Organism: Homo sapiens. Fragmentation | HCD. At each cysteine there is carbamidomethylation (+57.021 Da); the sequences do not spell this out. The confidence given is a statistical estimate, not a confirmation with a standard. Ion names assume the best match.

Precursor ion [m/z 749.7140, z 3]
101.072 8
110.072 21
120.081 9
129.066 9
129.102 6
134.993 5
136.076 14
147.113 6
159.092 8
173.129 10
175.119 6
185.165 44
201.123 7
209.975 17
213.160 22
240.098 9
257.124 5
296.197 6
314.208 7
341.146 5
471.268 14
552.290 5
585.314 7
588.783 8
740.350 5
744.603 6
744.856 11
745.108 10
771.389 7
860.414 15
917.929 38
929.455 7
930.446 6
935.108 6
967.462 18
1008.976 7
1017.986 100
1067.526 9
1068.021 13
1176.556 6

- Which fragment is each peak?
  {"101.07": "Q immonium", "120.08": "F immonium", "159.09": "W immonium", "173.13": "int(VT-CO)", "175.12": "y_1", "185.17": "a_2", "201.12": "int(VT)", "213.16": "b_2", "296.20": "b_3-H2O", "314.21": "b_3", "471.27": "y_4", "585.31": "y_5", "771.39": "y_6", "860.41": "y_14++", "917.93": "y_15++", "929.46": "y_8", "967.46": "y_16++", "1008.98": "y_17-H2O++", "1017.99": "y_17++", "1067.53": "y_18++", "1068.02": "y_18++ iso1"}

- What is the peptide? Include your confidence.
  IVTVDFTREEQGTWNPAQR
Chance of being right: 0.99